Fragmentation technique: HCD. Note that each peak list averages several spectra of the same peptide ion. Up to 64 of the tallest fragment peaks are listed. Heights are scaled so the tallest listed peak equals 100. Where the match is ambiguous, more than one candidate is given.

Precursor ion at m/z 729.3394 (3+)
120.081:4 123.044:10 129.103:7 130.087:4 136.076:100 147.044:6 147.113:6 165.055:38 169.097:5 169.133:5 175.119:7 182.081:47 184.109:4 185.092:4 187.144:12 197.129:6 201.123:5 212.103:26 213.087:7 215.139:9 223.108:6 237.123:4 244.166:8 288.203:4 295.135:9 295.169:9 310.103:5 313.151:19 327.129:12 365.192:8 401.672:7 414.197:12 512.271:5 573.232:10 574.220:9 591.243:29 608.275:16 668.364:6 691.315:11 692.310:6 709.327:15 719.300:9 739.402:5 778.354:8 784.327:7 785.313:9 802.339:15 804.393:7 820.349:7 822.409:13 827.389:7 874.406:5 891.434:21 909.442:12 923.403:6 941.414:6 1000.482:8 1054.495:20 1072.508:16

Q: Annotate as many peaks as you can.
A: 182.081 is y1 +Y, 295.169 is y2 +L, 365.192 is b3 +LNH, 608.275 is b5 +NE, 709.327 is b6 +T, 822.409 is b7 +L, 909.442 is b8 +S, 1072.508 is b9 +Y, 591.243 is b5-NH3, 691.315 is b6-H2O, 692.310 is b6-NH3, 804.393 is b7-H2O, 891.434 is b8-H2O, 1054.495 is b9-H2O, 184.109 is int. PN-CO, 187.144 is int. TL-CO, 197.129 is int. TL-H2O, 201.123 is int. LS, 212.103 is int. PN, 215.139 is int. TL, 295.135 is int. PNT-H2O, 313.151 is int. PNT, 719.300 is int. PNTYDQ, 136.076 is Imm-Y

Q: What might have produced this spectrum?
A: LNHNETLSYPNTYDQTLY
Est. probability: 0.99

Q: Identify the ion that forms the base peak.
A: m/z 136.076: Imm-Y, the immonium ion of tyrosine.

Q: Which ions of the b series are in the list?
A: b3, b5, b6, b7, b8 and b9.